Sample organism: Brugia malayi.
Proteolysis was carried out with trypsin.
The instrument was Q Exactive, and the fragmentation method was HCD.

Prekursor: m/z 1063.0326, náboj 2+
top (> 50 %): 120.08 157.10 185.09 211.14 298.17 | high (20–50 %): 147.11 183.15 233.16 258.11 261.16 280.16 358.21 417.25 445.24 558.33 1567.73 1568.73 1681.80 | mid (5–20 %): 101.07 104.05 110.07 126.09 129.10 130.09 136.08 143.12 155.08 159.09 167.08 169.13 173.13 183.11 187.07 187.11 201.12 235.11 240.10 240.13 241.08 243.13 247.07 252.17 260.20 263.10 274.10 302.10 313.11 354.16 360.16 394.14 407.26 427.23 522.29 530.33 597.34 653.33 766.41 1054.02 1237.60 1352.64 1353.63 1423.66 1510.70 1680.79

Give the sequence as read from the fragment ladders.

The precursor is at m/z 1063.0326, its charge is 2+, and its neutral mass is 2124.051 Da.

Series: y; read from: C-terminus; start: water plus a proton (19.018):
y1 147.11: +128.09 = K
y2 260.20: +113.09 = L/I
y3 407.26: +147.06 = F
y4 522.29: +115.03 = D
y5 653.33: +131.04 = M
y6 766.41: +113.08 = L/I
y? 1237.60: +471.19 = an open gap
y? 1352.64: +115.04 = D
y? 1423.66: +71.02 = A
y? 1510.70: +87.04 = S
y? 1567.73: +57.03 = G
From: last y ion; to: whole peptide (MH+); difference: 557.33 = an open gap

b ladder, starting at 1.007 for a proton, read from the N-terminus:
b2 185.09: +184.08 = perhaps P + S (order unknown)
b3 298.17: +113.08 = L/I
b4 445.24: +147.07 = F
b5 558.33: +113.09 = L/I

The steps fix (184.08 Da)LFLGSAD(471.19 Da)LMDFLK, where a mass stands for residues that they leave open. Each L may be isoleucine.

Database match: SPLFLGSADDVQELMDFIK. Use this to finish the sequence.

184.08: SP, 184.085 by calculation
471.19: DVQE, 471.197 by calculation
The whole peptide comes to 2124.045 Da, against 2124.051 measured.

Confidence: high
Fragment assignments:
147.11: y(1) +K
260.20: y(2) +I
407.26: y(3) +F
522.29: y(4) +D
653.33: y(5) +M
766.41: y(6) +L
1237.60: y(10)
1352.64: y(11) +D
1423.66: y(12) +A
1510.70: y(13) +S
1567.73: y(14) +G
185.09: b(2) +SP
298.17: b(3) +L
445.24: b(4) +F
558.33: b(5) +L
129.10: y(1)-H2O
130.09: y(1)-NH3
167.08: b(2)-H2O
280.16: b(3)-H2O
427.23: b(4)-H2O
597.34: b(6)-H2O
157.10: a(2)
417.25: a(4)
530.33: a(5)
1054.02: precursor-H2O(2+)
183.15: PL-CO internal
187.07: AD internal
211.14: PL internal
233.16: LF-CO internal
235.11: DF-CO internal
240.10: QE-H2O internal
243.13: EL internal
247.07: MD internal
258.11: QE internal
261.16: LF internal
263.10: DF internal
274.10: SAD internal
302.10: ADD internal
358.21: PLF internal
360.16: LMD internal
394.14: MDF internal
101.07: imm. Q
104.05: imm. M
120.08: imm. F
1353.63: y(11) isotope
1568.73: y(14) isotope